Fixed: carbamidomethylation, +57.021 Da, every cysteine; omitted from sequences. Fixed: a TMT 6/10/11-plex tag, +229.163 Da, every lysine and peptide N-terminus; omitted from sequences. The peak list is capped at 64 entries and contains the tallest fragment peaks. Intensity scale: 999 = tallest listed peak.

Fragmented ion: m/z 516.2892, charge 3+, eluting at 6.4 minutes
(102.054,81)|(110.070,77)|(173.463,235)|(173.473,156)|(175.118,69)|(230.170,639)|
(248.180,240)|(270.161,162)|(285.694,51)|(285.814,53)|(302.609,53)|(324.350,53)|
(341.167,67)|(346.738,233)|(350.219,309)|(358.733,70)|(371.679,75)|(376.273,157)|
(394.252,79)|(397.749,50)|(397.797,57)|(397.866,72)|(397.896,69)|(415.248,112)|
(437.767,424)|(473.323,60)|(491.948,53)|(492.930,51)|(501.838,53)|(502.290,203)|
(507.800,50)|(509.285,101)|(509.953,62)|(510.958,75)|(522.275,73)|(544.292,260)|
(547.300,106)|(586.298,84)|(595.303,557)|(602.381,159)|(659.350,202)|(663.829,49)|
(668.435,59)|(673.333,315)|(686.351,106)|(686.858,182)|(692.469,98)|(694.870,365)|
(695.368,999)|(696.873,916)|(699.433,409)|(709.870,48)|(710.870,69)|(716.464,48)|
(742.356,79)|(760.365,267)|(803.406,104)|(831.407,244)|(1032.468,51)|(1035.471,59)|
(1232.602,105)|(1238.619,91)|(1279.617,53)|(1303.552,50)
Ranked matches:
1) GQEESAPSRK (99%)
Precursor mass error: -3.8 ppm
Cleavages seen: 6 of 9
Measured neutral mass: 1545.846 Da
Peak labels:
102.054: immonium E
230.170: whole tag
350.219: y4-17^2
358.733: y4^2
376.273: y1
394.252: y5^2
415.248: b2
437.767: y6^2
502.290: y7^2
544.292: b3
586.298: b9^2
602.381: y3-17
673.333: b4
699.433: y4-17
716.464: y4
742.356: b5-18
760.365: b5
803.406: a6
831.407: b6

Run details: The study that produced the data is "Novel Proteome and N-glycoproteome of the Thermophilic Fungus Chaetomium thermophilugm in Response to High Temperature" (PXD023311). Source species: Thermochaetoides thermophila. The sample: strain: CGMCC 3.17990; material: mycelium; medium: CCM medium; time: 3 days growth; temperature: 30, 50 and 55 °C mixed in one TMT set; fraction: 9. Protease used: trypsin. Instrument: Q Exactive Plus, HCD.